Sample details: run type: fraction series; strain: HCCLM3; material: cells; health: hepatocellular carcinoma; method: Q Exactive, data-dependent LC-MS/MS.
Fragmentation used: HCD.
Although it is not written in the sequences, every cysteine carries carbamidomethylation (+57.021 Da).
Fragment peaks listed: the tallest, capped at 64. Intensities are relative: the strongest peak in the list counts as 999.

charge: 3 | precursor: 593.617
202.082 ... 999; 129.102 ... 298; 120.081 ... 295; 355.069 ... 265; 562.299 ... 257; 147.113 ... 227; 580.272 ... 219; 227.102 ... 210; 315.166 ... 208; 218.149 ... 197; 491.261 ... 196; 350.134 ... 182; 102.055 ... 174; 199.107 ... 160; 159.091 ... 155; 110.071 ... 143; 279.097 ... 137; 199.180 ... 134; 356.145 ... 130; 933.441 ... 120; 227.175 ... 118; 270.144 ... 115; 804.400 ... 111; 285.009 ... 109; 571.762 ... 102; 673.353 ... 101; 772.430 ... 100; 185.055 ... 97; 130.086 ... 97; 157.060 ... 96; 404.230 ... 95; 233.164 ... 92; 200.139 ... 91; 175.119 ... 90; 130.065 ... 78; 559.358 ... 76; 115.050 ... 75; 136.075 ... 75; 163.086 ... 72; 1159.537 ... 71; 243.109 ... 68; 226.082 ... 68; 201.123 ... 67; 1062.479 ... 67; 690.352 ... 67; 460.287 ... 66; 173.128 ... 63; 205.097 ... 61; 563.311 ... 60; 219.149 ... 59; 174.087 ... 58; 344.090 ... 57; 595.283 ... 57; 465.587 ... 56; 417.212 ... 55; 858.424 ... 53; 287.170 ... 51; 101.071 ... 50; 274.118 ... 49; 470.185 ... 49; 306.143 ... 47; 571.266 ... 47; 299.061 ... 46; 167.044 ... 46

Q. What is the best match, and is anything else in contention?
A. SNIFGTPEENQASWAK (0.99)

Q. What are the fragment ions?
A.
147.11,y1
218.15,y2
404.23,y3
491.26,y4
562.30,y5
690.35,y6
804.40,y7
933.44,y8
1062.48,y9
1159.54,y10
580.27,y10++
202.08,b2
315.17,b3
129.10,y1-H2O
130.09,y1-NH3
200.14,y2-H2O
201.12,y2-NH3
571.27,y10-H2O++
571.76,y10-NH3++
185.06,b2-NH3
174.09,a2
287.17,a3
199.11,TP internal
205.10,FG internal
227.10,PE internal
243.11,NQ internal
274.12,SW internal
306.14,FGT internal
356.15,PEE internal
470.19,PEEN internal
101.07,imm(Q)
102.06,imm(E)
120.08,imm(F)
159.09,imm(W)

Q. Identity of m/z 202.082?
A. At m/z 202.082 the ion is b2, which denotes the first 2 residues (SN), charge 1+.

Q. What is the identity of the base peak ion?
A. mz=202.082; ion=b2; description=the first 2 residues (SN), charge 1+

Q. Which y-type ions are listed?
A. y1, y2, y3, y4, y5, y6, y7, y8, y9 and y10.

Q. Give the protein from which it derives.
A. Jupiter microtubule associated homolog 1 (JPT1, Q9UK76), residues 49 to 64.